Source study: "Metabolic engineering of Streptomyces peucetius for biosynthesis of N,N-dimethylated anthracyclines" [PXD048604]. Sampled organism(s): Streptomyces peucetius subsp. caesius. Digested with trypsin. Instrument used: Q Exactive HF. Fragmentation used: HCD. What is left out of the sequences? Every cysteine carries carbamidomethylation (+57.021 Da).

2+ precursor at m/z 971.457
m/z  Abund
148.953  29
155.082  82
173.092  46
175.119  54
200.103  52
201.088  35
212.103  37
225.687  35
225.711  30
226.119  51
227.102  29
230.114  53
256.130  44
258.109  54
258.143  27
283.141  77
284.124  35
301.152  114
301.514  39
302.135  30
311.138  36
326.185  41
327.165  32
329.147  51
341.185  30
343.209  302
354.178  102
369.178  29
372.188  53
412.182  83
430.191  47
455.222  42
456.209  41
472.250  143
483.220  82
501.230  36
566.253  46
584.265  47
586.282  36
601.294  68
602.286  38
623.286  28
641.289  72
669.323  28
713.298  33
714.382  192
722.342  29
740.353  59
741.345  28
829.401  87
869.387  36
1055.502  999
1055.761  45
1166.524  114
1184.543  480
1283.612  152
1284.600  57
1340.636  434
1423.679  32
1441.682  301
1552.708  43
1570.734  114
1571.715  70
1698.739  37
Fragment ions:
* 175.12 = y1
* 343.21 = y3
* 472.25 = y4
* 601.29 = y5
* 714.38 = y6
* 829.40 = y7
* 1055.50 = y9
* 1184.54 = y10
* 1283.61 = y11
* 1340.64 = y12
* 1441.68 = y13
* 1570.73 = y14
* 173.09 = b2
* 301.15 = b4
* 372.19 = b5
* 501.23 = b6
* 326.19 = y3-17
* 455.22 = y4-17
* 1166.52 = y10-18
* 1423.68 = y13-18
* 1552.71 = y14-18
* 155.08 = b2-18
* 226.12 = b3-18
* 283.14 = b4-18
* 354.18 = b5-18
* 483.22 = b6-18
* 584.27 = b7-18
* 641.29 = b8-18
* 740.35 = b9-18
* 200.10 = int(AGA)
* 201.09 = int(AE)
* 212.10 = int(TAG-18)
* 227.10 = int(EP)
* 230.11 = int(TAG)
* 258.11 = int(GAE)
* 258.14 = int(TGV)
* 284.12 = int(AET-18)
* 302.14 = int(AET)
* 329.15 = int(AGAE)
* 713.30 = int(PEDIEE)
First choice: ATAGAETGVEPEDIEEPAR
Assignment confidence: near certain
Could also be: none in contention
Modified residues: none
Calculated monoisotopic mass: 1940.8963 Da
Backbone bonds with an ion: 14 of 18
From protein: DNA topoisomerase (ATP-hydrolyzing) (gyrB, A0MYJ7)
Location: 99-117
Neutral mass: 1940.899 Da
Residues the ladder does not order: A1-T2, A3-G4, P11-E12, P17-A18